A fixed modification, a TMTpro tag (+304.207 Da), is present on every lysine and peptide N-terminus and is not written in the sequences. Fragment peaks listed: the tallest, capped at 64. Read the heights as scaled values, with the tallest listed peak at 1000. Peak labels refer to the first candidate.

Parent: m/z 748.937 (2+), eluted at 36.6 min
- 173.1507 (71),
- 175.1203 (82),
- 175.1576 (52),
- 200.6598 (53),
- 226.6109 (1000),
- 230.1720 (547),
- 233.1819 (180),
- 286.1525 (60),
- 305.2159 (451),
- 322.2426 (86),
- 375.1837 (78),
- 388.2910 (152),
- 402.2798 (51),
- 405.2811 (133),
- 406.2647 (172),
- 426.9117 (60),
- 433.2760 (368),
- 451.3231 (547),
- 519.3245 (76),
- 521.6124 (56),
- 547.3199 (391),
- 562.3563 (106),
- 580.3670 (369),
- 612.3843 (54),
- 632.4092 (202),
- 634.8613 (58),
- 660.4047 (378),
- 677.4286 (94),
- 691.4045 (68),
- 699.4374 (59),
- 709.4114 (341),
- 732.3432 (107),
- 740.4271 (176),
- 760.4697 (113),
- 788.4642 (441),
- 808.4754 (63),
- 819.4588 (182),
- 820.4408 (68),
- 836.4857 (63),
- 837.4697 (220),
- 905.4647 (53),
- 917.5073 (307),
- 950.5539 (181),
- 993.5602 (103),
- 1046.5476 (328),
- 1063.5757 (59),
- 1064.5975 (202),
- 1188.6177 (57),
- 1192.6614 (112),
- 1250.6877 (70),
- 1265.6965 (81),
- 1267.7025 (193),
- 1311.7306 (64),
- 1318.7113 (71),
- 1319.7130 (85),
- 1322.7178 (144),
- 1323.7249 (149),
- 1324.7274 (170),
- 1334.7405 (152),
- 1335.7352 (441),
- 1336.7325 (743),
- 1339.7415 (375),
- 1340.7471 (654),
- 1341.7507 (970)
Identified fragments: 451.3231 y1 +K, 580.3670 y2 +E, 709.4114 y3 +E, 837.4697 y4 +Q, 950.5539 y5 +L, 1064.5975 y6 +N, 433.2760 b1 +Q, 547.3199 b2 +N, 660.4047 b3 +L, 788.4642 b4 +Q, 917.5073 b5 +E, 1046.5476 b6 +E, 562.3563 y2-18, 691.4045 y3-18, 819.4588 y4-18, 820.4408 y4-17, 405.2811 a1, 519.3245 a2, 632.4092 a3, 760.4697 a4, 740.4271 prec-17^2, 305.2159 cleaved tag
Call: QNLQEEK, probability 99%
Modified residues: only the fixed ones
Formula: C52[13C]14H111N13[15N]4O21
Backbone bonds with an ion: 6 of 6
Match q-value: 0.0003
Protein's organism: Mus musculus
Observed mass: 1495.859 Da
Stretches of unproven order: none

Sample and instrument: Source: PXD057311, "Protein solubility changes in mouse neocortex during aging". Sample species: Mus musculus. The sample: run type: fraction series; material: neocortex; fraction: basic pH fraction 54. The protease here was trypsin. Fragment spectra were generated by HCD and measured on Orbitrap Exploris 480.